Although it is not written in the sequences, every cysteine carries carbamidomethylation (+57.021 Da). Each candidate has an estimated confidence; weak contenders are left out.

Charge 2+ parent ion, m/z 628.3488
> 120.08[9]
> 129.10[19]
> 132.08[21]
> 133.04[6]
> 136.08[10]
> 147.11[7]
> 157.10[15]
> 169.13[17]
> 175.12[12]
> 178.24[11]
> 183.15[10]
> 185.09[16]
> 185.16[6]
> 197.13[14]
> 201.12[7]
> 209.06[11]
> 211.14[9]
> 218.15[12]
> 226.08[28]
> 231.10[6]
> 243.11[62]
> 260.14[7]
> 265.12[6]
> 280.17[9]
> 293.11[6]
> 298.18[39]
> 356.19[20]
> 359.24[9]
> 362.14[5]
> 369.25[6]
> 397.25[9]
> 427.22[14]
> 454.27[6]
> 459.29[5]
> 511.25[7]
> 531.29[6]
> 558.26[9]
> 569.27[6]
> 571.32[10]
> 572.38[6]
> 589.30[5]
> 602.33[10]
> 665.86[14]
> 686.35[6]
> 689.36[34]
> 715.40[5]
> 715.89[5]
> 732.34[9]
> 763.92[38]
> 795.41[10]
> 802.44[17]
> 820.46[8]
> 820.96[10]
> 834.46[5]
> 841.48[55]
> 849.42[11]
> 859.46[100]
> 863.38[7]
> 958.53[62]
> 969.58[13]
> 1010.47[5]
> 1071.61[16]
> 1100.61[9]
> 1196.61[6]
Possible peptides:
1. SPIVGLSAGDLAR (0.90)
Calculated mass: 1254.6932 Da; Explained intensity: 38%; Bond coverage: 9 of 12; Measured neutral mass: 1254.683 Da
Annotated peaks:
> 120.08[9] <n/a>
> 129.10[19] <n/a>
> 132.08[21] <n/a>
> 133.04[6] <n/a>
> 136.08[10] <n/a>
> 147.11[7] <n/a>
> 157.10[15] <a2>
> 169.13[17] <n/a>
> 175.12[12] <y1>
> 178.24[11] <n/a>
> 183.15[10] <n/a>
> 185.09[16] <b2>
> 185.16[6] <n/a>
> 197.13[14] <n/a>
> 201.12[7] <n/a>
> 209.06[11] <n/a>
> 211.14[9] <n/a>
> 218.15[12] <n/a>
> 226.08[28] <n/a>
> 231.10[6] <n/a>
> 243.11[62] <n/a>
> 260.14[7] <n/a>
> 265.12[6] <n/a>
> 280.17[9] <b3-H2O>
> 293.11[6] <n/a>
> 298.18[39] <b3>
> 356.19[20] <n/a>
> 359.24[9] <y3>
> 362.14[5] <n/a>
> 369.25[6] <n/a>
> 397.25[9] <b4>
> 427.22[14] <n/a>
> 454.27[6] <b5>
> 459.29[5] <n/a>
> 511.25[7] <n/a>
> 531.29[6] <y5>
> 558.26[9] <n/a>
> 569.27[6] <n/a>
> 571.32[10] <n/a>
> 572.38[6] <n/a>
> 589.30[5] <n/a>
> 602.33[10] <y6>
> 665.86[14] <n/a>
> 686.35[6] <n/a>
> 689.36[34] <y7>
> 715.40[5] <n/a>
> 715.89[5] <n/a>
> 732.34[9] <n/a>
> 763.92[38] <n/a>
> 795.41[10] <n/a>
> 802.44[17] <y8>
> 820.46[8] <n/a>
> 820.96[10] <n/a>
> 834.46[5] <n/a>
> 841.48[55] <n/a>
> 849.42[11] <n/a>
> 859.46[100] <y9>
> 863.38[7] <n/a>
> 958.53[62] <y10>
> 969.58[13] <n/a>
> 1010.47[5] <n/a>
> 1071.61[16] <y11>
> 1100.61[9] <n/a>
> 1196.61[6] <n/a>
Probably mixed in: NQLPVTEMKPGDIGAIAK (3+, m/z 628.01): y1 (147.11), y2 (218.15), b2 (243.11), b3 (356.19), y5 (459.29), y9 (841.48), y10 (969.58), y11 (1100.61)

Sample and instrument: The material is from Moorella thermoacetica ATCC 39073. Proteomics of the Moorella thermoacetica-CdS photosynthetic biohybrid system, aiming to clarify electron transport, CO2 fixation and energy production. Sample details: strain: ATCC 39073. For digestion, trypsin was used. Run on Orbitrap Fusion Lumos, fragmented with HCD.